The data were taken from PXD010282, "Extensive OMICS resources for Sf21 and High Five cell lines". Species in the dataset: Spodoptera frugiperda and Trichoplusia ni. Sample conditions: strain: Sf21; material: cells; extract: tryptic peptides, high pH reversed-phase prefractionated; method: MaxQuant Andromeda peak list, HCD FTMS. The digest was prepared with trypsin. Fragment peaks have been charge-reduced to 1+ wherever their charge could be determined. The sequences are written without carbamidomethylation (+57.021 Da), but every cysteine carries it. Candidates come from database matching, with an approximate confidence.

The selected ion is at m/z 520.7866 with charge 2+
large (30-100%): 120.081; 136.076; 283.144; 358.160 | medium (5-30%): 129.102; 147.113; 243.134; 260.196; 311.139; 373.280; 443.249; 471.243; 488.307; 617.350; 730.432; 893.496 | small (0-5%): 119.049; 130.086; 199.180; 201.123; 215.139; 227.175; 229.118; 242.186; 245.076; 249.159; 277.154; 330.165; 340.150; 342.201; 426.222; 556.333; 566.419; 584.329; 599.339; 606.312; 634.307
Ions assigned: 120.081 immonium F, 129.102 y1-H2O, 130.086 y1-NH3, 136.076 immonium Y, 147.113 y1, 199.180 IL-CO internal, 201.123 DI-CO internal, 215.139 LE-CO internal, 227.175 IL internal, 229.118 DI internal, 242.186 y2-H2O, 243.134 LE internal, 245.076 ED internal, 249.159 YL-CO internal, 260.196 y2, 277.154 YL internal, 283.144 a2, 311.139 b2, 340.150 LED-H2O internal, 342.201 DIL internal, 358.160 LED internal, 373.280 y3, 471.243 LEDI internal, 488.307 y4, 599.339 y5-H2O, 617.350 y5, 730.432 y6, 893.496 y7
Best match: FYLEDILK (prob. 0.99)
Precursor error: -0.3 ppm; Intensity explained: 95%